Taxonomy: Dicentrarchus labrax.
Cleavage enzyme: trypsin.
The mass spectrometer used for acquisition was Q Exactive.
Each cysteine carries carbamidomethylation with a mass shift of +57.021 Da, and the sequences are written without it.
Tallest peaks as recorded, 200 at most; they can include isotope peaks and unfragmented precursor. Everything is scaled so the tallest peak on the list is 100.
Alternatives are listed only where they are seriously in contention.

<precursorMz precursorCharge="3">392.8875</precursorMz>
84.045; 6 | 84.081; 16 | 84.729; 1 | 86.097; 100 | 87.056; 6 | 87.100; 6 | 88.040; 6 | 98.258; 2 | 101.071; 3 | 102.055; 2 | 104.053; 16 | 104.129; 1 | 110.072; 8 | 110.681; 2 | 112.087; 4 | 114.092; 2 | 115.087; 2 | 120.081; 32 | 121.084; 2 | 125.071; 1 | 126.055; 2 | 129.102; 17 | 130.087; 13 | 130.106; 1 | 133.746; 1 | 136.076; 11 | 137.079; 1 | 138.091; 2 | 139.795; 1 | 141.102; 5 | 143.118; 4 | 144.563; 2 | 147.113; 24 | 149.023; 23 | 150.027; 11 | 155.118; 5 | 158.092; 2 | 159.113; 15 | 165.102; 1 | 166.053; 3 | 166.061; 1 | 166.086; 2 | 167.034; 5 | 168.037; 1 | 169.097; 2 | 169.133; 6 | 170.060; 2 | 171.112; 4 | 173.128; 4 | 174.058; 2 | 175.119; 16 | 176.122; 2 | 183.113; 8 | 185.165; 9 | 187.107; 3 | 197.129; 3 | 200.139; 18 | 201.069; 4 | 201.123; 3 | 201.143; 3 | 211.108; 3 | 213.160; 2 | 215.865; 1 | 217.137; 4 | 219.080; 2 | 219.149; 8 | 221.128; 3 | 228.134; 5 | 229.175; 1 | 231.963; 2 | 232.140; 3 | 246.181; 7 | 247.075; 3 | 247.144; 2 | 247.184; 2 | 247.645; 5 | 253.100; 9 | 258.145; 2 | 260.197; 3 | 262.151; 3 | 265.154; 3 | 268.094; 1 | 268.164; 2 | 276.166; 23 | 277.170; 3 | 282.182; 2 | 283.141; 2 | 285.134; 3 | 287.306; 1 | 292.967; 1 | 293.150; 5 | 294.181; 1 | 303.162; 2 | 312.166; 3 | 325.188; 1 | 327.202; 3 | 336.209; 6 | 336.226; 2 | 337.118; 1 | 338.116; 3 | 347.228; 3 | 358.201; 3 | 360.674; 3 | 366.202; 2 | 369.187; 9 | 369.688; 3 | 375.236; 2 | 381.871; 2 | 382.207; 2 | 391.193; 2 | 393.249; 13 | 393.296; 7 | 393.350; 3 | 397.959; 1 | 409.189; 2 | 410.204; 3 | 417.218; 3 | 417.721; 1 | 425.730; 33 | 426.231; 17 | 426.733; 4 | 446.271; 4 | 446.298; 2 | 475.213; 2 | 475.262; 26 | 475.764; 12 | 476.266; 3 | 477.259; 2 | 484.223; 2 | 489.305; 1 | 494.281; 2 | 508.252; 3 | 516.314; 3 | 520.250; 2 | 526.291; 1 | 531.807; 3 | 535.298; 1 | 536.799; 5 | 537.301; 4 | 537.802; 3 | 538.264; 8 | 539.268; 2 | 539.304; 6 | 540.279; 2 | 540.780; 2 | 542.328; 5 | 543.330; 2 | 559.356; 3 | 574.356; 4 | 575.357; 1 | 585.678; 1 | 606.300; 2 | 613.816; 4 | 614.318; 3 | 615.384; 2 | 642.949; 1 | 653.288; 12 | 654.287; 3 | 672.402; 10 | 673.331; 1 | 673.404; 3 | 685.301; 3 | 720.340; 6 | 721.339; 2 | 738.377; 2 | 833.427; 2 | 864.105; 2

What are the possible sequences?
NLVLNEYRR, 0.99

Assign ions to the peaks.
84.05 -> E-H2O immonium, 86.10 -> L/I immonium, 87.06 -> a1, 87.10 -> L/I immonium isotope, 102.06 -> E immonium, 112.09 -> R-NH3 immonium, 136.08 -> Y immonium, 137.08 -> Y immonium isotope, 158.09 -> y1-NH3, 175.12 -> y1, 176.12 -> y1 isotope, 200.14 -> a2, 201.14 -> a2 isotope, 211.11 -> b2-NH3, 228.13 -> b2, 247.65 -> y3++, 303.16 -> y4-H2O++, 312.17 -> y4++, 327.20 -> b3, 360.67 -> y5-NH3++, 369.19 -> y5++, 369.69 -> y5++ isotope, 417.22 -> y6-NH3++, 417.72 -> y6-NH3++ isotope, 425.73 -> y6++, 426.23 -> y6++ isotope, 426.73 -> y6++ 2nd isotope, 475.26 -> y7++, 475.76 -> y7++ isotope, 476.27 -> y7++ 2nd isotope, 477.26 -> y3-NH3, 494.28 -> y3, 531.81 -> y8++, 606.30 -> y4-NH3, 720.34 -> y5-NH3, 721.34 -> y5-NH3 isotope, 833.43 -> y6-NH3

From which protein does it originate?
Polyribonucleotide nucleotidyltransferase 1, mitochondrial (LOC127379393, A0A8P4GA33), residues 336 to 344.

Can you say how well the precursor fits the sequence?
Theory gives m/z 392.8876; the error is then -0.4 ppm.

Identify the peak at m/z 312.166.
m/z 312.166, ion y4++, the last 4 residues (EYRR), charge 2+.

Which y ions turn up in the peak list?
y1, y3, y4, y5, y6, y7 and y8.